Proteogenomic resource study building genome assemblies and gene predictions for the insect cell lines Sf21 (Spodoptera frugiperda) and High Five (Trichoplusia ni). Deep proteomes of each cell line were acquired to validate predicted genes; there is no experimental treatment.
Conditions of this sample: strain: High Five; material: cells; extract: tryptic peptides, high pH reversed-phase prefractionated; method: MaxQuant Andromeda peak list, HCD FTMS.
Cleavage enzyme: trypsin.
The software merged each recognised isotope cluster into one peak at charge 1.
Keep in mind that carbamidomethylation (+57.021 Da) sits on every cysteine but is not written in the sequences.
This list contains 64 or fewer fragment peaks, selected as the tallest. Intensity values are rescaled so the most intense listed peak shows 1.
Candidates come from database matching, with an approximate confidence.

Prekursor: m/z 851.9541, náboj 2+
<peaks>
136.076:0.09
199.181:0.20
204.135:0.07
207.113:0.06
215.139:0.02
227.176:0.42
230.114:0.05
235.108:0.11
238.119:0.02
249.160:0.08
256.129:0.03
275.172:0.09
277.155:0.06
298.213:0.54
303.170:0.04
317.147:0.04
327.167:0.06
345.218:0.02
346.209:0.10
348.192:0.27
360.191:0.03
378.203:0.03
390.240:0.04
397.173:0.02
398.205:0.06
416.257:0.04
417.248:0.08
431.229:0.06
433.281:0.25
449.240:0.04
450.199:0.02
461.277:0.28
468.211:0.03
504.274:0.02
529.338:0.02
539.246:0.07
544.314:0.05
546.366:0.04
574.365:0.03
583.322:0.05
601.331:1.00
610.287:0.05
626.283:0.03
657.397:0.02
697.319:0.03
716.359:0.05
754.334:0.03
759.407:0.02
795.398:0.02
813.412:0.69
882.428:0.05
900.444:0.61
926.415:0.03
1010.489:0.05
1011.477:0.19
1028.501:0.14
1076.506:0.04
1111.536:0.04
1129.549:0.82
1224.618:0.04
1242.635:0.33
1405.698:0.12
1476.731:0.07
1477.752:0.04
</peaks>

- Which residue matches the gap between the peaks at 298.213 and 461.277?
  Measured gap 163.064 versus residue mass 163.063: a match to tyrosine (Y).

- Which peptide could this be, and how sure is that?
  ILAYITQSPDPSAAAGK (0.99)

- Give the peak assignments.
  136.08 imm. Y | 199.18 a2 | 204.14 y2 | 207.11 int(AY-CO) | 215.14 int(IT) | 227.18 b2 | 230.11 int(TQ) | 235.11 int(AY) | 238.12 int(PSA-H2O) | 249.16 int(YI-CO) | 256.13 int(PSA) | 275.17 y3 | 277.16 int(YI) | 298.21 b3 | 317.15 int(TQS) | 327.17 int(PSAA) | 346.21 y4 | 348.19 int(LAY) | 360.19 int(YIT-H2O) | 378.20 int(YIT) | 397.17 int(SPDP) | 398.21 y9-H2O^2+ | 417.25 y5 | 433.28 a4 | 449.24 int(AYIT) | 461.28 b4 | 468.21 int(PDPSA) | 504.27 y6 | 539.25 int(PDPSAA) | 546.37 a5 | 574.37 b5 | 583.32 y7-H2O | 601.33 y7 | 657.40 b6-H2O | 716.36 y8 | 813.41 y9 | 882.43 y10-H2O | 900.44 y10 | 1010.49 y11-H2O | 1011.48 y11-NH3 | 1028.50 y11 | 1111.54 y12-H2O | 1129.55 y12 | 1224.62 y13-H2O | 1242.64 y13 | 1405.70 y14 | 1476.73 y15